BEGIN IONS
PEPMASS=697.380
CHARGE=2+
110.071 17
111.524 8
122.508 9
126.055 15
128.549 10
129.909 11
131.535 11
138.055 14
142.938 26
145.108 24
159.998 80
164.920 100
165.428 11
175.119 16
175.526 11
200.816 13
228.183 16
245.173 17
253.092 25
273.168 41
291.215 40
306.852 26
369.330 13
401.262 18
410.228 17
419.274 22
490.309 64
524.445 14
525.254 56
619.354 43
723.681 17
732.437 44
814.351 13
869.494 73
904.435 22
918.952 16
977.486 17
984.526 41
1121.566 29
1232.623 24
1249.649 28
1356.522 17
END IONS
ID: (itraq4)-QHDHLEAQK(itraq4)
Confidence: strong, 90%
Mods: an iTRAQ 4-plex tag on the N-terminus and an iTRAQ 4-plex tag on K9; Calculated monoisotopic mass: 1392.7353 Da; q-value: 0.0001; Taxon: Mus musculus
Marked peaks:
| m/z | ion |
|---|---|
| 110.071 | imm(H) |
| 145.108 | intact tag |
| 245.173 | a1 |
| 253.092 | int HD |
| 273.168 | b1 |
| 291.215 | y1 |
| 401.262 | y2-H2O |
| 410.228 | b2 |
| 419.274 | y2 |
| 490.309 | y3 |
| 525.254 | b3 |
| 619.354 | y4 |
| 732.437 | y5 |
| 869.494 | y6 |
| 904.435 | b6 |
| 984.526 | y7 |

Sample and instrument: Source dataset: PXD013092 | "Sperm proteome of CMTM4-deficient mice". Sample: Mus musculus. For digestion, trypsin was used. The mass spectrometer was Q Exactive.